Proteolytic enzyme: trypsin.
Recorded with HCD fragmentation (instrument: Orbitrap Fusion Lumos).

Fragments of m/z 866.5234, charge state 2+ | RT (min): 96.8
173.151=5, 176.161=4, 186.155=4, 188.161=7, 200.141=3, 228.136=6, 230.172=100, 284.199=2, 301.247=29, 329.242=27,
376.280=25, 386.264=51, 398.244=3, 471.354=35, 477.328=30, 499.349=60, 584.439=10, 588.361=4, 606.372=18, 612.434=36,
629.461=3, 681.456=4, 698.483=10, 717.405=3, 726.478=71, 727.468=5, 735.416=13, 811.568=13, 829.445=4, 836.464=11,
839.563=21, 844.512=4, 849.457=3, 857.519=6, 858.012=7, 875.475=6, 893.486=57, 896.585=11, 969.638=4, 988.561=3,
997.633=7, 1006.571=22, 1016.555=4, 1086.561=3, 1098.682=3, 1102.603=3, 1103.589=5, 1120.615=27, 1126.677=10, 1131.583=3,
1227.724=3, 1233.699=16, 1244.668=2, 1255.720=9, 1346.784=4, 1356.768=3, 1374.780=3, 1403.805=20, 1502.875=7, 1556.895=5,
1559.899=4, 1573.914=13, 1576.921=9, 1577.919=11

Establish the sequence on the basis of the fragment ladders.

Given a precursor m/z of 866.5234 and a charge of 2+, the neutral mass equals 1731.032 Da.

Take water plus a proton (19.018) as the start and read the y series from the C-terminus:
y1 376.280: +357.262 = K(+229.16)
y2 477.328: +101.048 = T
y3 606.372: +129.044 = E
y4 735.416: +129.044 = E
y5 836.464: +101.048 = T
y6 893.486: +57.022 = G
y7 1006.571: +113.085 = L/I
y8 1120.615: +114.044 = N
y9 1233.699: +113.084 = L/I
y10 1346.784: +113.085 = L/I
y11 1403.805: +57.021 = G
Taking the last y ion from MH+ leaves 328.23 = V with the terminal +229.16

b series read N-terminus first; origin at a proton (1.007):
b1 329.242: +328.235 = V with the terminal +229.16
b2 386.264: +57.022 = G
b3 499.349: +113.085 = L/I
b4 612.434: +113.085 = L/I
b5 726.478: +114.044 = N
b6 839.563: +113.085 = L/I
b7 896.585: +57.022 = G
b8 997.633: +101.048 = T
b9 1126.677: +129.044 = E
b10 1255.720: +129.043 = E
b11 1356.768: +101.048 = T
Difference between MH+ less water and the last b ion: 357.26 = K(+229.16)

Peptide: (tmt)-VGLLNIGTEETK(tmt) | calculated mass: 1731.018 Da. The steps do not tell L from I, so the letters chosen there are not shown by the ladders.

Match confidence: confident, 99%
Matched peaks: 200.141: int. LN-CO | 228.136: int. LN | 230.172: cleaved tag | 284.199: int. GLL | 301.247: a1 | 329.242: b1 | 376.280: y1 | 386.264: b2 | 398.244: int. GLLN | 471.354: a3 | 477.328: y2 | 499.349: b3 | 584.439: a4 | 588.361: y3-H2O | 606.372: y3 | 612.434: b4 | 698.483: a5 | 717.405: y4-H2O | 726.478: b5 | 735.416: y4 | 811.568: a6 | 836.464: y5 | 839.563: b6 | 857.519: precursor-H2O^2 | 858.012: precursor-NH3^2 | 875.475: y6-H2O | 893.486: y6 | 896.585: b7 | 969.638: a8 | 988.561: y7-H2O | 997.633: b8 | 1006.571: y7 | 1098.682: a9 | 1102.603: y8-H2O | 1103.589: y8-NH3 | 1120.615: y8 | 1126.677: b9 | 1227.724: a10 | 1233.699: y9 | 1255.720: b10 | 1346.784: y10 | 1356.768: b11 | 1403.805: y11